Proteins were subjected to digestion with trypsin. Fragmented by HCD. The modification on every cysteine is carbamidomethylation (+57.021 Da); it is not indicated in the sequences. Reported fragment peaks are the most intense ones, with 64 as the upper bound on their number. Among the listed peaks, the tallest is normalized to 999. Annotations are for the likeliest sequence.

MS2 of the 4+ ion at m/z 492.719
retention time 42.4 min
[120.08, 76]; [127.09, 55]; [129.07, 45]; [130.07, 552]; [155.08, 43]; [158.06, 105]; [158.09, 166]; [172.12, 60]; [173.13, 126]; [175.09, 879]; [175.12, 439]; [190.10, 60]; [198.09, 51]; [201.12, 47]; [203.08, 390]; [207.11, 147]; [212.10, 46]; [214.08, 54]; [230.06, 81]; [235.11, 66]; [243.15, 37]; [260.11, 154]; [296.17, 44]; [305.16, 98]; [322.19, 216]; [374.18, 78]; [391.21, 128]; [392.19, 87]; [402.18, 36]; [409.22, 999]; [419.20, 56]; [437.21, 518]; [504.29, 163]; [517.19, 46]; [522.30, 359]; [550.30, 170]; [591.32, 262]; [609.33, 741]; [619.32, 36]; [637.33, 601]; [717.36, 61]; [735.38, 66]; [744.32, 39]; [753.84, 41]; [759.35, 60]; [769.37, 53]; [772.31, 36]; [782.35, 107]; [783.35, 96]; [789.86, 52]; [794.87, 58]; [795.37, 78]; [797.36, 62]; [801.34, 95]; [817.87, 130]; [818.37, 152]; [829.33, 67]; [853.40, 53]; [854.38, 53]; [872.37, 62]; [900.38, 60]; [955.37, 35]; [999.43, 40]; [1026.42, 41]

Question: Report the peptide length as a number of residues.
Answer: It contains 17 residues.

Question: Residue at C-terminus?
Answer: R, arginine.

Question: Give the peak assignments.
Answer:
409.22  y_3
175.09  internal MA-28
609.33  y_5
175.12  y_1
203.08  internal MA
522.30  y_4
591.32  y_5-18
322.19  y_2
158.09  y_1-17
504.29  y_4-18
260.11  internal MAG
818.37  y_14^2+ isotope
817.87  y_14^2+
391.21  y_3-18
173.13  internal SL-28
305.16  y_2-17
392.19  y_3-17
120.08  immonium F
235.11  a_2
769.37  y_6
201.12  internal SL
129.07  internal AG
296.17  y_5-18^2+

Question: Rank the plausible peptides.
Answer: FDADYAEKMAGCSLSFR - 99%

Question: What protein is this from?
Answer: Sulfotransferase 1A1 (SULT1A1, P50225), residues 276 to 292 (other genes whose proteins hold it: 2).

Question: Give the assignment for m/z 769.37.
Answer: m/z 769.37 is y_6: the last 6 residues (CSLSFR), charge 1+.

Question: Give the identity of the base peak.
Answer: The identity of the m/z 409.22 peak is y_3: the last 3 residues (SFR), charge 1+.

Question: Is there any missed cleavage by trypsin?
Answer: Yes, 1: after K8.